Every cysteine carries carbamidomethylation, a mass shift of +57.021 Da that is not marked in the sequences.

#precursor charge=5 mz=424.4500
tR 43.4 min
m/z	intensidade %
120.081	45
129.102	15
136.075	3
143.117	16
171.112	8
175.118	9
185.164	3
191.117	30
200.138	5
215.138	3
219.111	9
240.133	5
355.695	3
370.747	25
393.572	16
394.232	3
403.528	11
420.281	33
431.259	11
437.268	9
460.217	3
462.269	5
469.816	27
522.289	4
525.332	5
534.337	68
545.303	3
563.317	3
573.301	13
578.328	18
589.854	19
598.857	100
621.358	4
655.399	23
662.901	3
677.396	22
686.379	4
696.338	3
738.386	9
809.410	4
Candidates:
- AFEKYGIIEEVVIKRPAR (confidence 90%)
PTMs: none
Calculated mass: 2117.1997 Da
Precursor error: +6.6 ppm
Explained intensity: 73%
Taxon: Homo sapiens
Marked peaks:
175.118: y1 +R
370.747: y6²⁺
420.281: y7²⁺ +V
469.816: y8²⁺ +V
534.337: y9²⁺ +E
598.857: y10²⁺ +E
655.399: y11²⁺ +I
437.268: y11³⁺
219.111: b2 +AF
696.338: b6
809.410: b7 +I
525.332: y9-H2O²⁺
589.854: y10-H2O²⁺
191.117: a2
143.117: int(GI-CO)
171.112: int(GI)
462.269: int(KYGI)
120.081: immonium F
136.075: immonium Y

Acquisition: Species: Homo sapiens. Proteins were digested with trypsin. Peptide fragmentation: HCD.